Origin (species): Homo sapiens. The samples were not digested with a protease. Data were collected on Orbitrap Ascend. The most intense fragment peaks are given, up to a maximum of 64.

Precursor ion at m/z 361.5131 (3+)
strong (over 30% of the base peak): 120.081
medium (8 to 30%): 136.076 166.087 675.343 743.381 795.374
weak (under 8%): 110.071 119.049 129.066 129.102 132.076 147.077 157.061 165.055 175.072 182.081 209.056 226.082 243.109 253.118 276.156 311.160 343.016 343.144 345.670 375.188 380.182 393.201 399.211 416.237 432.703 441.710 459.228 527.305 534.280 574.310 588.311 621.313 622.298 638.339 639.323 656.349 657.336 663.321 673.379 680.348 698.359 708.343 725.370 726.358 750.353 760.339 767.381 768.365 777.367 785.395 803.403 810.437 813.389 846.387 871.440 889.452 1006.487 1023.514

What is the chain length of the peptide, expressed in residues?
9 residues.

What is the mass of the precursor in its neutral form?
1081.517 Da, found by subtracting 1.00728 from the m/z and multiplying the difference by 3.

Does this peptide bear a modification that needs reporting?
No modification to report.

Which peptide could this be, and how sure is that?
NQRKESSSF
Probability correct: 0.99
Close rivals: none found

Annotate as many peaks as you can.
immonium F: 120.081
y1: 166.087
b6: 743.381
b5-18: 638.339
b7-17: 813.389
b6-17: 726.358
internal-SS-18: 157.061
b3: 399.211
b5-17: 639.323
b2-17: 226.082
b6-18: 725.370
internal-SS-28: 147.077
b2: 243.109
b4: 527.305
y2: 253.118
b5: 656.349
internal-SS: 175.072
b8^2: 459.228

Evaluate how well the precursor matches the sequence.
The mass error is +2.1 ppm, as the calculated m/z is 361.5124.

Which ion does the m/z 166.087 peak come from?
Assignment for m/z 166.087: y1, i.e. the last residue (F), charge 1+.

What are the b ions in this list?
b2, b3, b4, b5, b6 and b8.

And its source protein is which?
Islet cell autoantigen 1 (ICA1, Q05084), residues 309 to 317.